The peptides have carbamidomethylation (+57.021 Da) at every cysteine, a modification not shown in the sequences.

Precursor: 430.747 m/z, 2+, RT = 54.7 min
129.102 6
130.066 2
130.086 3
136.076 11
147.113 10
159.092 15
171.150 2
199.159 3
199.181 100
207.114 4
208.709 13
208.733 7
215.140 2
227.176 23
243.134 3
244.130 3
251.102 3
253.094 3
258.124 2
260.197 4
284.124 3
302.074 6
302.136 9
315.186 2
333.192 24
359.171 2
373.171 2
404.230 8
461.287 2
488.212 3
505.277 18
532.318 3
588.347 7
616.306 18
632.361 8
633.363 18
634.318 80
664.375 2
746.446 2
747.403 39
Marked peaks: 129.102 [y_1-18] | 130.086 [y_1-17] | 147.113 [y_1] | 159.092 [immonium W] | 199.181 [a_2] | 215.140 [IE-28 internal] | 227.176 [b_2] | 243.134 [IE internal] | 258.124 [AW internal] | 284.124 [ETA-18 internal] | 302.136 [ETA internal] | 333.192 [y_2] | 359.171 [TAW internal] | 404.230 [y_3] | 488.212 [ETAW internal] | 505.277 [y_4] | 616.306 [y_5-18] | 634.318 [y_5] | 747.403 [y_6]
Shortlist:
1. IIETAWK 99%
Bond coverage: 6 of 6

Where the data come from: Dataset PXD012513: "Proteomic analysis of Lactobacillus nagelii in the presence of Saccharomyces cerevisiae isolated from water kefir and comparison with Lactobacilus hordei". Sample details: organism: Liquorilactobacillus hordei; strain: TMW 1.1822; material: whole culture cells; treatment: none (single culture); time: 10 hour; medium: water kefir medium. Enzyme: trypsin. Tandem mass spectra were obtained on Q Exactive HF by means of HCD fragmentation.